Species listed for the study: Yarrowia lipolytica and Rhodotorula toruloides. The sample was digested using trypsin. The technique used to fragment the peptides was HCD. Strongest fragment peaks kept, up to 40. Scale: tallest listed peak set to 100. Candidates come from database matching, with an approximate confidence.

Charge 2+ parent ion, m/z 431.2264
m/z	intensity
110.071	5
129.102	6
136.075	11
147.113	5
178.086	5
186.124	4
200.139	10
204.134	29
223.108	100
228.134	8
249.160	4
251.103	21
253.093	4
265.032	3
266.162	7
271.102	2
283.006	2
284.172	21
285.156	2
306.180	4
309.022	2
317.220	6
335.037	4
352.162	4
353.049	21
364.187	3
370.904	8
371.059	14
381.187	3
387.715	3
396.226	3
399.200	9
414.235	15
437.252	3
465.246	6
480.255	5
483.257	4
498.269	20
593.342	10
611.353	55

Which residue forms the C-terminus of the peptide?
Lysine, K.

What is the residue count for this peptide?
A total of 7 residues.

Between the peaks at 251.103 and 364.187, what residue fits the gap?
They sit 113.084 apart, and that matches leucine or isoleucine (L/I) (residue mass 113.084).

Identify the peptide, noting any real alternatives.
#1 SYLVDHK	almost certain

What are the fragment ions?
mz,ion
223.108,a2
611.353,y5
251.103,b2
284.172,y2
498.269,y4
136.075,Y immonium
593.342,y5-H2O
399.200,y3
266.162,y2-H2O
465.246,internal LVDH
129.102,y1-H2O
110.071,H immonium
480.255,y4-H2O
147.113,y1
253.093,internal DH
352.162,internal VDH
306.180,y5++
381.187,y3-H2O
364.187,b3
387.715,y6++